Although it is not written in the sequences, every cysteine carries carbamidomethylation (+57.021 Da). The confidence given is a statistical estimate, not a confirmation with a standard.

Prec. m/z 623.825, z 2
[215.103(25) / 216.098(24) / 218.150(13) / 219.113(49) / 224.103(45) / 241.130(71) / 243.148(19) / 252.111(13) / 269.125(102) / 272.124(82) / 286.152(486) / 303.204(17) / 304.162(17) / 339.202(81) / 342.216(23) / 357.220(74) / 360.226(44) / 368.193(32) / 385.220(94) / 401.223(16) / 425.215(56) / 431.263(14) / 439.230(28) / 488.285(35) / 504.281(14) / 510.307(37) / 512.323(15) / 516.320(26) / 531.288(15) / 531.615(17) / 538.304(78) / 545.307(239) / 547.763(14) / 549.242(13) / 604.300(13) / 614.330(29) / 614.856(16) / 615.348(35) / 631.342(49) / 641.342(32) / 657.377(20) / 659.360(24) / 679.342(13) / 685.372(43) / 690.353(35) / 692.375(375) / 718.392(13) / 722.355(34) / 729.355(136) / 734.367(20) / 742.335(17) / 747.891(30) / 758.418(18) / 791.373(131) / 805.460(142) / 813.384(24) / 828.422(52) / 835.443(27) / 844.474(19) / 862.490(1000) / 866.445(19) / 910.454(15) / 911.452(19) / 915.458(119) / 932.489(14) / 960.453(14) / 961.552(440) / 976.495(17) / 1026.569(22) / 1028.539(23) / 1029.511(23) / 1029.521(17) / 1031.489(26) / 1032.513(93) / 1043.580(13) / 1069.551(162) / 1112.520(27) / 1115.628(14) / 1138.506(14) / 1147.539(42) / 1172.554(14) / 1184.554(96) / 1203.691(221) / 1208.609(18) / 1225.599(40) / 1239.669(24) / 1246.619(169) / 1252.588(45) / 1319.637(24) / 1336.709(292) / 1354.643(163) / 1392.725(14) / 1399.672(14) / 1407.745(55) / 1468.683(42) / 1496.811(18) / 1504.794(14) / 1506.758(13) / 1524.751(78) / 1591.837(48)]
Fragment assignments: y6 = 614.330 | y7 = 729.355 | y8 = 828.422 | y9 = 915.458 | y10 = 1028.539 | b2 = 219.113 | b7 = 690.353 | b4-18 = 401.223
Suggested sequence: AFISVN(+0.98)GGEPVR - favoured, 65%

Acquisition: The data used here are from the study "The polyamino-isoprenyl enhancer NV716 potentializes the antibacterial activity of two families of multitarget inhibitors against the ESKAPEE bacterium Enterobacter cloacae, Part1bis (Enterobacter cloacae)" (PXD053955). Sample source (organism): Enterobacter cloacae. Experimental condition: strain: ATCC 23355; material: cell lysate; extract: streptavidin enrichment of click-labelled proteins. Proteolysis was carried out with trypsin. The spectra were recorded on Q Exactive Plus. Processing: isotope clusters collapsed and converted to charge 1; other peaks left as measured.